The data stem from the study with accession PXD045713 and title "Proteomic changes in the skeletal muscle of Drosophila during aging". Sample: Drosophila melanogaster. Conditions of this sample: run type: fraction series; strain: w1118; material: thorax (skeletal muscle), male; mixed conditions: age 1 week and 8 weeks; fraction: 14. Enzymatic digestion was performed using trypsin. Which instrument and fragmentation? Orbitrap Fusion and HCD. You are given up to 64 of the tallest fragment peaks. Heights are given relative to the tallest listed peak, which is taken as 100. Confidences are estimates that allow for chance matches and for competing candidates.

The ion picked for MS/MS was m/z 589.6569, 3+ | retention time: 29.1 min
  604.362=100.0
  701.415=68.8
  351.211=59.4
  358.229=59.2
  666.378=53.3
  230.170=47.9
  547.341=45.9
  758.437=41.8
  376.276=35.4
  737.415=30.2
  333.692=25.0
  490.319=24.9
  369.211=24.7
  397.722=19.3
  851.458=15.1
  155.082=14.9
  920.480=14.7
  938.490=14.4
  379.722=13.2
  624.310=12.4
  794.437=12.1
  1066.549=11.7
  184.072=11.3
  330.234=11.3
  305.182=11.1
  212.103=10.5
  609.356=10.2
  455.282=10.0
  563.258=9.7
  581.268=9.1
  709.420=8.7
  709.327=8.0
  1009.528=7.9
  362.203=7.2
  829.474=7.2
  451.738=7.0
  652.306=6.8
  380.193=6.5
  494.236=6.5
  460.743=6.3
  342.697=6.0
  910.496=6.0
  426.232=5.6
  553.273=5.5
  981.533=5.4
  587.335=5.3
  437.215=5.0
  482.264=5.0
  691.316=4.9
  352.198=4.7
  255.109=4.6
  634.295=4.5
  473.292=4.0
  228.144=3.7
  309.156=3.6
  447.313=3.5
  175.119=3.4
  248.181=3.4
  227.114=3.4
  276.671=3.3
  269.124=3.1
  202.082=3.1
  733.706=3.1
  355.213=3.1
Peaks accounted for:
y(1) 376.28
y(2) 490.32
y(3) 547.34
y(4) 604.36
y(5) 701.42
y(5)++ 351.21
y(6) 758.44
y(6)++ 379.72
y(7) 829.47
b(1) 358.23
b(2) 455.28
b(4) 609.36
b(5) 666.38
b(6) 737.42
b(7) 794.44
b(8) 851.46
b(9) 938.49
b(10) 1009.53
b(11) 1066.55
y(2)-NH3 473.29
y(4)-NH3 587.34
y(5)-NH3++ 342.70
b(9)-H2O 920.48
a(1) 330.23
a(6) 709.42
a(9) 910.50
a(10) 981.53
PG internal 155.08
GGS-H2O internal 184.07
GGS internal 202.08
PGG internal 212.10
GPGG internal 269.12
PPGG internal 309.16
PPGGA internal 380.19
PPGGAG internal 437.22
intact tag 230.17
Candidate sequences:
1. [+229.1629]-QPPGGAGGSAGPGGNK[+229.1629]: very high
Calculated monoisotopic mass: 1765.9477 Da; Protein match: Transcription factor BTF3 (uncNacbeta, Q9VPR2); Protein's organism: Drosophila melanogaster; Observed mass: 1765.949 Da